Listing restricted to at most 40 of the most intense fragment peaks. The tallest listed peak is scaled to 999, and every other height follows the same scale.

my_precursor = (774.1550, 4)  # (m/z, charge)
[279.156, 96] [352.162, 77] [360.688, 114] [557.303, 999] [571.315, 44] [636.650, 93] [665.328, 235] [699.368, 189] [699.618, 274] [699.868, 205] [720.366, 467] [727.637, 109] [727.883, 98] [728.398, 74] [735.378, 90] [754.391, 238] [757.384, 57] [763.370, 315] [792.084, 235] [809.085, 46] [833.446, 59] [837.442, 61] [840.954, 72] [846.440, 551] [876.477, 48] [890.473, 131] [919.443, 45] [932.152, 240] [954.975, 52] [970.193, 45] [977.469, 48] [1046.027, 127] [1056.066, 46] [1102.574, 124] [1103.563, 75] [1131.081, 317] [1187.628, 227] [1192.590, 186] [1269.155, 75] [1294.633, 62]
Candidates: {"GELPEDYRPNLLRPVDPEIGLYPLDGR": "probable, 90%"}
Formula: C139H217N37O43 | Calculated mass: 3092.5931 Da | Error: -0.7 ppm | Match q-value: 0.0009 | Neutral mass: 3092.591 Da
Fragment annotation:
y5^2	279.156
y6^2	360.688
y5	557.303
y24^4	699.368
y24^4+i	699.618
y24^4+2i	699.868
y6	720.366
y25^4	727.637
y25^4+i	727.883
b19^3	735.378
b20^3	754.391
b21^3	792.084
y7	833.446
b22^3	846.440
y8	890.473
y24^3	932.152
b18^2	1046.027
b19^2	1102.574
b20^2	1131.081
b21^2	1187.628
b22^2	1269.155

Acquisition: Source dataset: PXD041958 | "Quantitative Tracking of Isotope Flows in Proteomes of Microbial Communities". Sample conditions: organism: acid mine drainage microbial community; material: biofilm; time: time point 0; setting: laboratory bioreactor, 40 °C, aerobic. The proteins were cleaved with trypsin. Measured on LTQ Orbitrap Velos (CID).